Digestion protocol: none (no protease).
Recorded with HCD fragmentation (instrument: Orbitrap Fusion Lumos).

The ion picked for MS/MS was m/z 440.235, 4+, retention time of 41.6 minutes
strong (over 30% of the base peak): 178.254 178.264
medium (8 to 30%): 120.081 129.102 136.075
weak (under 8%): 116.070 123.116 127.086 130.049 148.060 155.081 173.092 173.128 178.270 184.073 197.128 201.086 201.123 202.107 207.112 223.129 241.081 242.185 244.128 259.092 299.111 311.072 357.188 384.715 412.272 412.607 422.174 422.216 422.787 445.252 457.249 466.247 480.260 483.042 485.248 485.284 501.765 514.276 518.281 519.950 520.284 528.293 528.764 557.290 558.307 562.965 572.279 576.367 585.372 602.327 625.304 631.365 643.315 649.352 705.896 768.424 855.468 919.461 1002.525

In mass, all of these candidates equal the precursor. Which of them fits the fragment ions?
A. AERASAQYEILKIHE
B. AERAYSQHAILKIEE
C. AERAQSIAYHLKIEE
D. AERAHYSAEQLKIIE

AERAQSIAYHLKIEE, labeled C. Matched b and y ions per candidate: 5 for A, 7 for B, 14 for C and 5 for D.

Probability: 99%
Annotation:
136.075  Imm-Y
148.060  y(1)
562.965  y(14)+++
768.424  y(6)
173.092  a(2)
485.248  internal ERAQ
631.365  y(5)
384.715  y(6)++
259.092  y(2)-H2O
130.049  y(1)-H2O
518.281  y(4)
643.315  b(6)
501.765  y(8)++
520.284  y(13)+++ M+1
519.950  y(13)+++
357.188  b(3)
625.304  b(6)-H2O
1002.525  y(8)
558.307  y(9)++
466.247  y(7)++
201.086  b(2)